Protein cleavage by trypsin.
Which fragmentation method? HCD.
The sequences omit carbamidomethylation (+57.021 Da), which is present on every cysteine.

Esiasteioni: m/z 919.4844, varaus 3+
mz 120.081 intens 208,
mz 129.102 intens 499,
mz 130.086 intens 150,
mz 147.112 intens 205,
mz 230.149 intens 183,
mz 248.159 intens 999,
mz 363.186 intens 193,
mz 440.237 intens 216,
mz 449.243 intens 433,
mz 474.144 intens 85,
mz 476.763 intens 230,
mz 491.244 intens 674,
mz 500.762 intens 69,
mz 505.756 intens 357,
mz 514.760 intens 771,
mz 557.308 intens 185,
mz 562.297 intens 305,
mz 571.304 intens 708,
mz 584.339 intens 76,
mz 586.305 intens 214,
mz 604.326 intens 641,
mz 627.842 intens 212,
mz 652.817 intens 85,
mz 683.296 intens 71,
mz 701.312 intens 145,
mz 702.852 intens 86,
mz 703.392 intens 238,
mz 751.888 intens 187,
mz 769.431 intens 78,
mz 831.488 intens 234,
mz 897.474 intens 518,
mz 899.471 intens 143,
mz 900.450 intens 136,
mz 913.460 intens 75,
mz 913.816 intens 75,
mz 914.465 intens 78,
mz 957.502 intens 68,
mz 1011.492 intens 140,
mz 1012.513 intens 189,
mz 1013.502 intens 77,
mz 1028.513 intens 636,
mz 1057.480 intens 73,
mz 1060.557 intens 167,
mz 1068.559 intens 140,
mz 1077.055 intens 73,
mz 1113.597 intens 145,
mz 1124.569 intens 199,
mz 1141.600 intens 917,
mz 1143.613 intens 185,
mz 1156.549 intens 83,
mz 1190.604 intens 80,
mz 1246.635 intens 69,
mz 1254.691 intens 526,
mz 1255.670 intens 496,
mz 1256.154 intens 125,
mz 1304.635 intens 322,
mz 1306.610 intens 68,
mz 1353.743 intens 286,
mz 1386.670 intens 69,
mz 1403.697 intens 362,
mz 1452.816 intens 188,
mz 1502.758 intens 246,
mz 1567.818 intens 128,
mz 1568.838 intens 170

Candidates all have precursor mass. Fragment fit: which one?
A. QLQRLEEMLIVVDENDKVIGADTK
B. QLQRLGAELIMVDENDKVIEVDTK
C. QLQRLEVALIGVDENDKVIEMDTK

A fits best.

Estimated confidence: confident, 99%
Fragment matches:
mz,ion
248.159,y2
1141.600,b9
514.760,b8^2+
571.304,b9^2+
491.244,y5
604.326,y6
1028.513,b8
1254.691,b10
897.474,b7
129.102,y1-18
449.243,b7^2+
1403.697,y13
505.756,b8-18^2+
1304.635,y12
562.297,b9-18^2+
1353.743,b11
1502.758,y14
703.392,y7
831.488,y8
440.237,b7-18^2+
586.305,y11-18^2+
627.842,b10^2+
147.112,y1
1124.569,b9-17
363.186,y3
1452.816,b12
751.888,y14^2+
230.149,y2-18
1060.557,y10
130.086,y1-17
1113.597,a9
1011.492,b8-17
1068.559,b18-17^2+
474.144,internal DEND
652.817,y12^2+
913.816,precursor-17^3+
1077.055,b18^2+
1246.635,b22-17^2+
1386.670,y13-17